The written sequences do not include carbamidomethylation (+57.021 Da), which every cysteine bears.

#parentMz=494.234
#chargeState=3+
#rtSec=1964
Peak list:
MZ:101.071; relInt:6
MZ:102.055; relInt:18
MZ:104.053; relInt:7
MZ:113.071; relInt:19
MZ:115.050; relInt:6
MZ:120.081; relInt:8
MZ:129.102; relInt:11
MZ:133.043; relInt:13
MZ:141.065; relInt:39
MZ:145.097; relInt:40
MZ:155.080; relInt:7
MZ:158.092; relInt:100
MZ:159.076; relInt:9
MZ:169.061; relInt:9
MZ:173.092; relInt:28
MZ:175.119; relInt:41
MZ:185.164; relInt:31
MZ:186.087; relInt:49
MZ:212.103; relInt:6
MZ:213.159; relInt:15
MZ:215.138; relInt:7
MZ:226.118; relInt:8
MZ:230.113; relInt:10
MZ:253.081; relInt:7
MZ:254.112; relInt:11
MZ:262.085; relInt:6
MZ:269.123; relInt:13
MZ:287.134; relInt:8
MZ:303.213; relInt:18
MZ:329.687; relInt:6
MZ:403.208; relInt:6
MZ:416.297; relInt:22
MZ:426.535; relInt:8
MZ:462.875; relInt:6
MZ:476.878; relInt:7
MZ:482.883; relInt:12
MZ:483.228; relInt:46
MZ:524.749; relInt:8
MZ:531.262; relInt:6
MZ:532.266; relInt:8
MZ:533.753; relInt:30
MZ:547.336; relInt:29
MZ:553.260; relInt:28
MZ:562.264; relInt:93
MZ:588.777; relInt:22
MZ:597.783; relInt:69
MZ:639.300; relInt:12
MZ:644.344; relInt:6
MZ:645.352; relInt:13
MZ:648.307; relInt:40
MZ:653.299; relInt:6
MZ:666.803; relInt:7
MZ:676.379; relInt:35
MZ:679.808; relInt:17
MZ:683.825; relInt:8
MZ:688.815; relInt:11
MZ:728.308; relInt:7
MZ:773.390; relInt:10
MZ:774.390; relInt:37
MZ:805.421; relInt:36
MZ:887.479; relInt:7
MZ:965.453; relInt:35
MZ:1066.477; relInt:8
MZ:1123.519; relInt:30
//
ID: NATAGTCEEMLKR
Est. probability: 0.99
Chemical formula: C58H101N19O22S2; Cleavages seen: 12 of 12; Protein match: Ribulose bisphosphate carboxylase large chain (rbcL, P06292); Location: 241-253; Organism: Marchantia polymorpha
Fragment ions:
102.055 → Imm-E
104.053 → Imm-M
133.043 → Imm-C(cam)
141.065 → int GT-18
145.097 → int AT-28
155.080 → int AT-18
158.092 → a2
159.076 → int GT
169.061 → b2-17
173.092 → int AT
175.119 → y1
186.087 → b2
212.103 → int TAG-18
230.113 → int TAG
262.085 → int TC
269.123 → b3-18
287.134 → b3
303.213 → y2
329.687 → y5-18^2+
416.297 → y3
483.228 → y7^2+
524.749 → y8-18^2+
533.753 → y8^2+
547.336 → y4
553.260 → y9-18^2+
562.264 → y9^2+
588.777 → y10-18^2+
597.783 → y10^2+
639.300 → y11-18^2+
648.307 → y11^2+
676.379 → y5
683.825 → y12^2+
805.421 → y6
965.453 → y7
1123.519 → y9

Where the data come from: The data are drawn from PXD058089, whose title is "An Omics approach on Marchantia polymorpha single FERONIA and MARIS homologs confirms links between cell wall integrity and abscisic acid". Sample: Marchantia polymorpha. Recorded for this sample: run type: fraction series; material: thallus with rhizoids; pooled conditions: Tak-1, Tak-2, Mpfer-1, Mpmri-1; extract: strong cation exchange fractionation; fraction: SCX fraction 7. Proteins were proteolysed with trypsin. MS instrument: Q Exactive Plus | fragmentation: HCD.